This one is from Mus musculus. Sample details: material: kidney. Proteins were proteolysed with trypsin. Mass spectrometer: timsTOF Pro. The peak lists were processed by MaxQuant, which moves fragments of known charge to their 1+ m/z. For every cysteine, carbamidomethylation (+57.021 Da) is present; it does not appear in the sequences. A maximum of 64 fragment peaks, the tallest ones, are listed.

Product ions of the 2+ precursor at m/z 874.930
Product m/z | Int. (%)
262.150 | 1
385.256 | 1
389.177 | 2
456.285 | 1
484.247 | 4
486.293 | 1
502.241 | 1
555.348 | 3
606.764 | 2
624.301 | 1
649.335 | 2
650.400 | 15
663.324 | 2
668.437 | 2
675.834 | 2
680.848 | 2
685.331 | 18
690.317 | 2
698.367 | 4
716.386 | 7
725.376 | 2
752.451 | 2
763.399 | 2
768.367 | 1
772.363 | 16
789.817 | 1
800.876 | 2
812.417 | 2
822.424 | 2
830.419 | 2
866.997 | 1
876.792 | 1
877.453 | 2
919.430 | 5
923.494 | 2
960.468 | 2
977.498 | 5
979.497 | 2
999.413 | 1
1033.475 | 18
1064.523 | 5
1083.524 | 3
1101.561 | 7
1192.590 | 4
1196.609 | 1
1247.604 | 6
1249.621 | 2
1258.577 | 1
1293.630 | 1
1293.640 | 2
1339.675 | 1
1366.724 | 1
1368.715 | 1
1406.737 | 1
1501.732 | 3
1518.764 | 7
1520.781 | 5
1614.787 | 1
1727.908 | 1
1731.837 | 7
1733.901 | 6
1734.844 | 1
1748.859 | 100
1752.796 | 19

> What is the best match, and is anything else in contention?
#1 TEASIK[hydroxyisobutyryl]NFSPYYSR (prob. 90%)

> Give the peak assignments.
262.150 = y(2); 484.247 = b(5)-H2O; 486.293 = internal-ASIK[hydroxyisobutyryl]; 502.241 = b(5); 624.301 = y(9)²⁺; 680.848 = y(10)²⁺; 685.331 = y(5); 698.367 = b(6)-H2O; 716.386 = b(6); 772.363 = y(6); 812.417 = b(7)-H2O; 830.419 = b(7); 919.430 = y(7); 960.468 = b(8)-NH3; 977.498 = b(8); 1033.475 = y(8); 1064.523 = b(9); 1247.604 = y(9); 1501.732 = y(12)-NH3; 1518.764 = y(12)

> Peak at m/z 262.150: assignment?
mz=262.150; ion=y(2); description=the last 2 residues (SR), charge 1+

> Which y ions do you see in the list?
y2, y5, y6, y7, y8, y9, y10 and y12.

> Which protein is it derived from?
Protein Niban 1 (Niban1, Q3UW53), residues 21 to 34.

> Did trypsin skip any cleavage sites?
None were missed.